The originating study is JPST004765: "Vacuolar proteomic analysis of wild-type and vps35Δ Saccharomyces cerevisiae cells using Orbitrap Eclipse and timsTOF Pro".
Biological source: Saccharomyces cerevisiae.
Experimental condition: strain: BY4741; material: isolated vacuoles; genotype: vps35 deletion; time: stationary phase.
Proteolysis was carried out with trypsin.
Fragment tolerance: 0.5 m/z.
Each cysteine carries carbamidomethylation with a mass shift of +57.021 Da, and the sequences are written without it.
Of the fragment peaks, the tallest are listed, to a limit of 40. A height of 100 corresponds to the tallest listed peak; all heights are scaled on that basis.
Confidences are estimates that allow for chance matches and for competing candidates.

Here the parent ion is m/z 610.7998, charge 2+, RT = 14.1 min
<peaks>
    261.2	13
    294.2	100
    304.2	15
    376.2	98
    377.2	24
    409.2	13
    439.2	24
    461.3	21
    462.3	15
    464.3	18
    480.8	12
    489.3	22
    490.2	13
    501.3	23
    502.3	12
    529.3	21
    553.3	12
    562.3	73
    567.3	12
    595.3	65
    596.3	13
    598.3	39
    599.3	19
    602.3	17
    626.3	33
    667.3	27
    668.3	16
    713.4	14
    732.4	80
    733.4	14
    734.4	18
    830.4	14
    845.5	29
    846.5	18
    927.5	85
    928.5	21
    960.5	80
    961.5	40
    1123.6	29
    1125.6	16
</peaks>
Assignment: PYDLHSVDFK (confidence 0.99)
Mods: none
Mass error: -1.9 ppm
Cleavages seen: 8 of 9
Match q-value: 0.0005
Source protein: Protein SLM4 (SLM4, P38247)
Position in protein: 19-28
Species: Saccharomyces cerevisiae
Precursor neutral mass: 1219.585 Da
Stretches of unproven order: F9-K10
Assignments:
294.2 → y2
409.2 → y3
595.3 → y5
732.4 → y6
845.5 → y7
960.5 → y8
480.8 → y8²⁺
1123.6 → y9
562.3 → y9²⁺
261.2 → b2
376.2 → b3
489.3 → b4
626.3 → b5
713.4 → b6
927.5 → b8
464.3 → b8²⁺
553.3 → y9-H2O²⁺
461.3 → a4
377.2 → b3 M+1
596.3 → y5 M+1
733.4 → y6 M+1
846.5 → y7 M+1
928.5 → b8 M+1
961.5 → y8 M+1